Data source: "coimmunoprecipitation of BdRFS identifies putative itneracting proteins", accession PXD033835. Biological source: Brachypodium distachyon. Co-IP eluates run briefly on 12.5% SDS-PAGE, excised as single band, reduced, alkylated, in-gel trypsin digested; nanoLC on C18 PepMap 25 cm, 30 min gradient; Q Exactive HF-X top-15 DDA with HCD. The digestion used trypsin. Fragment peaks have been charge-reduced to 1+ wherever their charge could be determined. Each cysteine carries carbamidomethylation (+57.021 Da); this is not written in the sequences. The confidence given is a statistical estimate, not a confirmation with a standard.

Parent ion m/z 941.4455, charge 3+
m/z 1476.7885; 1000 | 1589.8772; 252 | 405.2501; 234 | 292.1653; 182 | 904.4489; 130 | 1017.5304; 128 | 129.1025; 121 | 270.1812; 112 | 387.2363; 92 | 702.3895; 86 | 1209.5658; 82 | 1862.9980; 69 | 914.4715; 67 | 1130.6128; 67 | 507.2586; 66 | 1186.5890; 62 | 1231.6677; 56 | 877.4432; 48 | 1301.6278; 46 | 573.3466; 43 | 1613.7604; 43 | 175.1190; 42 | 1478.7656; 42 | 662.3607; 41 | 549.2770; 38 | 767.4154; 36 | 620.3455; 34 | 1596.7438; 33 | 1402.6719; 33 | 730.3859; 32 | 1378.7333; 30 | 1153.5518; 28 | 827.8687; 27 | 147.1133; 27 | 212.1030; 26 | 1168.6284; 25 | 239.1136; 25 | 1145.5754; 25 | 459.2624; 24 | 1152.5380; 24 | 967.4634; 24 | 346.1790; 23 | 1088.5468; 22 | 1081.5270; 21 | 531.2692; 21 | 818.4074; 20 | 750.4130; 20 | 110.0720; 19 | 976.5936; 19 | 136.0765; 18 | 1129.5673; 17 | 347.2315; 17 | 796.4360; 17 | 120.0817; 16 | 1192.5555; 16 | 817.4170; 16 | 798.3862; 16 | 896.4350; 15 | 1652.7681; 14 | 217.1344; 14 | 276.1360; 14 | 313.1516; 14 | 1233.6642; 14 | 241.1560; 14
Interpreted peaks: 147.1133 y1 +K, 347.2315 y3 +TV, 507.2586 y4 +C, 620.3455 y5 +I, 767.4154 y6 +F, 914.4715 y7 +F, 1129.5673 y9 +SQ, 1186.5890 y10 +G, 1301.6278 y11 +N(deam), 1402.6719 y12 +T, 1613.7604 y14 +PN, 239.1136 b2 +HT, 549.2770 b6, 662.3607 b7 +L, 896.4350 b9 +SM(ox), 967.4634 b10 +A, 1081.5270 b11 +N, 1152.5380 b12 +A, 1209.5658 b13 +G, 129.1025 y1-18, 1596.7438 y14-17, 798.3862 y14-18^2, 1652.7681 y15-18, 531.2692 b6-18, 1088.5468 b12-64, 1145.5754 b13-64, 1192.5555 b13-17, 212.1030 internal GPG, 270.1812 internal GVL, 313.1516 internal PNT, 110.0720 imm H, 120.0817 imm F
Candidates:
1) HTGPGVLSM(ox)ANAGPNTN(deam)GSQFFICTVK - 0.98
Formula: C121H188N34O40S2
Calculated monoisotopic mass: 2821.3164 Da
Error: -0.6 ppm
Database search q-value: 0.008
Neutral mass: 2821.315 Da
Residues whose order the peaks leave open: H1-T2, G3-V6, S8-M9, P14-N15, S19-Q20, T25-V26